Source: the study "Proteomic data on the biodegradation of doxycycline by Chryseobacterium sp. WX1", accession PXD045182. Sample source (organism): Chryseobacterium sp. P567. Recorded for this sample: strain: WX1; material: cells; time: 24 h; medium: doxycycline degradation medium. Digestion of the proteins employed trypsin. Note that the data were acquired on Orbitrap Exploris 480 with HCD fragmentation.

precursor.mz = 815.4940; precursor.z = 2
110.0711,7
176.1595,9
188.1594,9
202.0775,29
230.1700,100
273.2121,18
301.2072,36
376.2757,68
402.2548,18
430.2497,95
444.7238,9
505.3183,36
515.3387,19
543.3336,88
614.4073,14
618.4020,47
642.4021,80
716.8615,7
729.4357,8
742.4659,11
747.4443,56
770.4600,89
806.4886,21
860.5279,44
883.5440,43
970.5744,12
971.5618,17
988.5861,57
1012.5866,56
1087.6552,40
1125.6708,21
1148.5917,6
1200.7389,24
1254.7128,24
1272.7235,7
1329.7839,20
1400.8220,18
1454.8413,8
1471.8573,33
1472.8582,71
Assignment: [+229.1629]-AELVQIELEK[+229.1629]
Certainty: high
Runners-up: n/a
Chemical formula: C68[13C]8H130N14[15N]2O22; Mass error: -1.2 ppm; Explained intensity: 85%; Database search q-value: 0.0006; Source protein: Endonuclease III (nth, A0A411DRX6); Protein positions: 7-16; Observed mass: 1628.973 Da
Labelled peaks:
110.0711,7 = n/a
176.1595,9 = n/a
188.1594,9 = n/a
202.0775,29 = n/a
230.1700,100 = whole tag
273.2121,18 = a1
301.2072,36 = b1
376.2757,68 = y1
402.2548,18 = a2
430.2497,95 = b2
444.7238,9 = n/a
505.3183,36 = y2
515.3387,19 = a3
543.3336,88 = b3
614.4073,14 = a4
618.4020,47 = y3
642.4021,80 = b4
716.8615,7 = n/a
729.4357,8 = y4-H2O
742.4659,11 = a5
747.4443,56 = y4
770.4600,89 = b5
806.4886,21 = prec-H2O(2+)
860.5279,44 = y5
883.5440,43 = b6
970.5744,12 = y6-H2O
971.5618,17 = y6-NH3
988.5861,57 = y6
1012.5866,56 = b7
1087.6552,40 = y7
1125.6708,21 = b8
1148.5917,6 = n/a
1200.7389,24 = y8
1254.7128,24 = b9
1272.7235,7 = n/a
1329.7839,20 = y9
1400.8220,18 = n/a
1454.8413,8 = n/a
1471.8573,33 = n/a
1472.8582,71 = n/a